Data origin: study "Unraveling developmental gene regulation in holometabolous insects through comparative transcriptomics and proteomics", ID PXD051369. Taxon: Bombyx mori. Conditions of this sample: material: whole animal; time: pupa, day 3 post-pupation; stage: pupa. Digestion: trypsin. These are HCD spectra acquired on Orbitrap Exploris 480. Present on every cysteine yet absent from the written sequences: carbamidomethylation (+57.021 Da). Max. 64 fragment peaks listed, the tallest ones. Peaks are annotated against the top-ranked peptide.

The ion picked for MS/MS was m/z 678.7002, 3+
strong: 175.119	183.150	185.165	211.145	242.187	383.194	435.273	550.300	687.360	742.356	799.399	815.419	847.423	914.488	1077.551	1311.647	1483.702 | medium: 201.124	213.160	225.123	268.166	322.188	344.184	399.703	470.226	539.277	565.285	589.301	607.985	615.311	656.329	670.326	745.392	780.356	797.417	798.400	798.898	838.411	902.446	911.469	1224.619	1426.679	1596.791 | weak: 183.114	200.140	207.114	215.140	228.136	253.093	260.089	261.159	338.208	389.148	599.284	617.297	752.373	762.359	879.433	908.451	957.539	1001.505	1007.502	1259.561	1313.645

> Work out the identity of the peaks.
815.42 y6
847.42 y14^2
687.36 y5
914.49 y7
185.17 a2
1077.55 y8
1483.70 y12
383.19 PLGD internal
435.27 y3
242.19 LK internal
175.12 y1
550.30 y4
742.36 y12^2
211.15 b4-17^2
1311.65 y10
799.40 y13^2+i
798.90 y13^2
1224.62 y9
213.16 b2
322.19 y2
656.33 y10^2
798.40 y6-17
607.99 y15^3
1596.79 y13
268.17 PLG internal
470.23 PLGDS internal
911.47 y15^2
399.70 y6-17^2
344.18 y5^2
1426.68 y11
565.29 y14^3
838.41 y14-18^2
539.28 y8^2
228.14 VQ internal
617.30 PLGDSF internal
957.54 b9
253.09 HD internal
200.14 VQ-28 internal
261.16 IF internal
260.09 GDS internal

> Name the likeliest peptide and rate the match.
VLKPLGDSFYVQHDIFR
Conf.: 0.99